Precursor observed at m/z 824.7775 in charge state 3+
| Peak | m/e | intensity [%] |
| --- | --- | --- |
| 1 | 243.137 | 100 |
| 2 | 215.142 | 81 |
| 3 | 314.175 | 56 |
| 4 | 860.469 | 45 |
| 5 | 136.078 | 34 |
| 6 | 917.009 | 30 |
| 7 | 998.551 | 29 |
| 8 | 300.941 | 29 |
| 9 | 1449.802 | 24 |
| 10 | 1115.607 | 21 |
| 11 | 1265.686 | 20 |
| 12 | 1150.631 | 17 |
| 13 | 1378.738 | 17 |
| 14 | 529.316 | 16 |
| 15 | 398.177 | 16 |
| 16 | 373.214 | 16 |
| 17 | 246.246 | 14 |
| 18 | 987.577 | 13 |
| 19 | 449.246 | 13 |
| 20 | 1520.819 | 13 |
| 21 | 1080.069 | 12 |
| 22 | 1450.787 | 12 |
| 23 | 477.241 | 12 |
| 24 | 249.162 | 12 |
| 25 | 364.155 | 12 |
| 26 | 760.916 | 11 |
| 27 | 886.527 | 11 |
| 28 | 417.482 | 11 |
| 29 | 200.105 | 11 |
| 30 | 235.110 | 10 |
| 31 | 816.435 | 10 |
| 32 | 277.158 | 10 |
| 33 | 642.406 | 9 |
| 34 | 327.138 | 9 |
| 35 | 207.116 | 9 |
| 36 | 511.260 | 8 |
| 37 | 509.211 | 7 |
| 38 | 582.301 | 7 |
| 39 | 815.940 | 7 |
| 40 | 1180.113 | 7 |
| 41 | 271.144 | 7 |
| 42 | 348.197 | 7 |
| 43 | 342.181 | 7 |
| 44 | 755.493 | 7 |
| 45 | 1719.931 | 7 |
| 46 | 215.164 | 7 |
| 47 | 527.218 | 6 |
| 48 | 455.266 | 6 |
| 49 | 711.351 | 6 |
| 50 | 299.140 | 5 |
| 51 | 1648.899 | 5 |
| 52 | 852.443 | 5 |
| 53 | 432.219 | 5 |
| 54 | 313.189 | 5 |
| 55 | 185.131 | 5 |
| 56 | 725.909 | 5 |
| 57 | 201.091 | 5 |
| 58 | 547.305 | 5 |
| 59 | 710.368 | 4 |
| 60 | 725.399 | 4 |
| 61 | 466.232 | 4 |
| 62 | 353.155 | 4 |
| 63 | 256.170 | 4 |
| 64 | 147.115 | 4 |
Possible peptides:
1. IEAYYIAQAALDYTMILRPEK, 0.99
Molecular formula: C114H178N26O33S; Backbone bonds with an ion: 19 of 20; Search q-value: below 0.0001; Precursor neutral mass: 2471.311 Da; Order not fixed by the main ion series: P19-E20
Ions assigned: {"imm Y": 136.078, "y1": 147.115, "int. IA": 185.131, "int. AQ": 200.105, "int. EA": 201.091, "int. AY-CO": 207.116, "a2": 215.142, "int. AY": 235.110, "b2": 243.137, "int. YI-CO": 249.162, "int. AAL": 256.170, "int. AQA": 271.144, "int. YI": 277.158, "int. YY-CO": 299.140, "y5-NH3 2+": 313.189, "b3": 314.175, "int. YY": 327.138, "int. AQAA": 342.181, "int. YIA": 348.197, "int. EAY": 364.155, "y3": 373.214, "int. AYY": 398.177, "a4": 449.246, "b4": 477.241, "int. AYYI": 511.260, "int. EAYY": 527.218, "y4": 529.316, "y5": 642.406, "y12 2+": 725.399, "y6": 755.493, "y13 2+": 760.916, "y14-H2O 2+": 815.940, "y14-NH3 2+": 816.435, "y15 2+": 860.469, "y7": 886.527, "y16 2+": 917.009, "y8": 987.577, "y17 2+": 998.551, "y18 2+": 1080.069, "y19 2+": 1115.607, "y9": 1150.631, "y20 2+": 1180.113, "y10": 1265.686, "y11": 1378.738, "y12": 1449.802, "y13": 1520.819, "y14": 1648.899, "y15": 1719.931}

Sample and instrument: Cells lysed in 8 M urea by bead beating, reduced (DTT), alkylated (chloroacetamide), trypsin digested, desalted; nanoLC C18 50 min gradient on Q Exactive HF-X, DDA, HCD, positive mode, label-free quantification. Sample conditions: material: bacterial cells; medium: meat simulation medium; time: exponential growth phase. Digestion was done with trypsin. The fragmentation method was HCD, and the measurements were made on Q Exactive HF-X.